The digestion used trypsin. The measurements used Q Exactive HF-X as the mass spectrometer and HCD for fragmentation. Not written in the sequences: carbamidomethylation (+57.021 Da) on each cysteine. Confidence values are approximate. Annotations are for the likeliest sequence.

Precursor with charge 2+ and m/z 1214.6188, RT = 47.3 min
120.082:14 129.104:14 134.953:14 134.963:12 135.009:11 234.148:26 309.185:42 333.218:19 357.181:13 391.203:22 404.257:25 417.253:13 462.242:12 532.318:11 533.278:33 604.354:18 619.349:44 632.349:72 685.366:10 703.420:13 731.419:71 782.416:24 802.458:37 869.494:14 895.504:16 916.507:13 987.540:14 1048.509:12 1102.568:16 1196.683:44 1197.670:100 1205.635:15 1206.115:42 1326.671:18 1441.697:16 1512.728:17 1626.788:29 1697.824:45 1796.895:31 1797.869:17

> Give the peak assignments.
234.148 = y2 +SK, 333.218 = y3 +V, 404.257 = y4 +A, 532.318 = y5 +Q, 619.349 = y6 +S, 782.416 = y7 +Y, 895.504 = y8 +L, 1326.671 = y12, 1441.697 = y13 +D, 1512.728 = y14 +A, 1626.788 = y15 +N, 1697.824 = y16 +A, 1796.895 = y17 +V, 391.203 = b3 +KFD, 462.242 = b4 +A, 533.278 = b5 +A, 632.349 = b6 +V, 731.419 = b7 +V, 802.458 = b8 +A, 916.507 = b9 +N, 987.540 = b10 +A, 1102.568 = b11 +D, 1048.509 = b20++, 129.104 = y1-H2O, 604.354 = a6, 703.420 = a7, 1206.115 = precursor-NH3++, 357.181 = int DAAV, 120.082 = imm F

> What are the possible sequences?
{"KFDAAVVANADNTSELYSQAVSK": "very strong, 99%"}

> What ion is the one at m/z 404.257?
m/z: 404.257 | Ion: y4 | Description: the last 4 residues (AVSK), charge 1+

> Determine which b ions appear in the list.
b3, b4, b5, b6, b7, b8, b9, b10, b11 and b20.

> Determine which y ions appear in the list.
y2, y3, y4, y5, y6, y7, y8, y12, y13, y14, y15, y16 and y17.